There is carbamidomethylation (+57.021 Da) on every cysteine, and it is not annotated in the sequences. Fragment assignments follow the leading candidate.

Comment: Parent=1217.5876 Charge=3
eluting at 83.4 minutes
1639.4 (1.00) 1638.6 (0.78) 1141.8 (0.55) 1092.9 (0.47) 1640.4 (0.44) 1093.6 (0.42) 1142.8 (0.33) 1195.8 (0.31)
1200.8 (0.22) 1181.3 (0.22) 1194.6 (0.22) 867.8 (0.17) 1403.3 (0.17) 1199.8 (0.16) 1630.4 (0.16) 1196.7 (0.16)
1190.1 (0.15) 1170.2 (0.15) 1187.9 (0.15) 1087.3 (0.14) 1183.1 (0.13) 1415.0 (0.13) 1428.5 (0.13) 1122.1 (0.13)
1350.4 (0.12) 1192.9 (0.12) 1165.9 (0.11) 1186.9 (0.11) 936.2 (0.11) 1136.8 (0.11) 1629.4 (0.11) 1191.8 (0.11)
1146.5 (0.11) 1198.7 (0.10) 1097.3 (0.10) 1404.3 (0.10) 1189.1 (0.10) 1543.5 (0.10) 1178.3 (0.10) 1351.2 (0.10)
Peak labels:
mz,ion
1097.3,y20^2
1195.8,y22^2 +VV
1403.3,y26^2
1638.6,y30^2
1092.9,y30^3
1141.8,y31^3 +F
1165.9,y32^3 +A
1198.7,y33^3 +V
1200.8,b23^2
1415.0,b27^2
1191.8,b23-18^2
936.2,y26^3 or y8
1146.5,b11 or y21^2
Top hit: GVAFPTCISVNNVVSHFSPLASDESVLEEGDM(+15.99)VK [90%]
Modifications: oxidation on M32
Error: +3.5 ppm
Observed mass: 3649.741 Da

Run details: Untargeted LC-MS runs of samples labelled Opuntia (prickly pear cactus), in two groups coded E and EndoR that were acquired on different occasions. Cleaved with trypsin. Fragmented using CID. Expect fragment mass errors of up to 0.5 m/z.